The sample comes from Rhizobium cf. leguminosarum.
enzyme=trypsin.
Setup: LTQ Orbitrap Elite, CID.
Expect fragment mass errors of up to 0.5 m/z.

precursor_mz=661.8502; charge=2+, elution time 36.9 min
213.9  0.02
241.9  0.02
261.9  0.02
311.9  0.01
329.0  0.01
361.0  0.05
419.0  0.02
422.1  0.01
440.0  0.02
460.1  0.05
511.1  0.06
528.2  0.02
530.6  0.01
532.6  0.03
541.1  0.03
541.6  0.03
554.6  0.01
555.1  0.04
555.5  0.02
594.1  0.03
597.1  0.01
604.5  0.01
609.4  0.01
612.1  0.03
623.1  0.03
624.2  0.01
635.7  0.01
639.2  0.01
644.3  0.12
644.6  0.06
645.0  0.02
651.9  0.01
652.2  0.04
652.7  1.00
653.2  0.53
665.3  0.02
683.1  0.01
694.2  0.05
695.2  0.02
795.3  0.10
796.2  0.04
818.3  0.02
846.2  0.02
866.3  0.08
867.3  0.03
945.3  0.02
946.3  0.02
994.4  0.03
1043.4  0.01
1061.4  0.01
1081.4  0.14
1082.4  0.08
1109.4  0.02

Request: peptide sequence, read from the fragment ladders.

The 2+ precursor ion, m/z 661.8502, has neutral mass 1321.686 Da.

For the y series, read from the C-terminus and start from water plus a proton (19.018):
y? 361.0: +342.0 = a gap that may be R + W (this step gives no order)
y? 460.1: +99.1 = V
y? 623.1: +163.0 = Y
y? 694.2: +71.1 = A
y? 795.3: +101.1 = T
y? 866.3: +71.0 = A
y? 994.4: +128.1 = K/Q
y? 1081.4: +87.0 = S
Interval from the last y ion to the full peptide (MH+): 241.3 = a gap that may be K/Q + L/I (this step gives no order)

Beginning at a proton (1.007), read the b ions from the N-terminus:
b2 241.9: +240.9 = a gap that may be K/Q + L/I (this step gives no order)
b? 1061.4: +819.5 = a gap, not read here
What is left from the last b ion to MH+ less water: 243.3 = a gap that may be D + K/Q, or E + N, or G + W, or R + S (this step gives no order)

Between the cleavages of b 1061.4 and y 361.0, by the precursor mass: 98.7 = V

Reading, N- to C-terminus: [240.9 Da]S(K/Q)ATAYVV[243.3 Da] (unresolved stretches are given as masses).

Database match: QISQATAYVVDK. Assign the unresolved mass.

QI weighs 241.143, for the gap of 240.9.
DK weighs 243.122, for the gap of 243.3.
Total: 1321.688 Da calculated, 1321.686 Da from the precursor.

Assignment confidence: 99%
Peak labels: 361.0 = y3, 460.1 = y4, 623.1 = y5, 694.2 = y6, 795.3 = y7, 866.3 = y8, 994.4 = y9, 1081.4 = y10, 541.1 = y10²⁺, 241.9 = b2, 1061.4 = b10, 440.0 = b4-NH3, 511.1 = b5-NH3, 612.1 = b6-NH3, 945.3 = b9-NH3, 652.7 = precursor-H2O²⁺, 624.2 = y5 13C, 695.2 = y6 13C, 796.2 = y7 13C, 867.3 = y8 13C, 1082.4 = y10 13C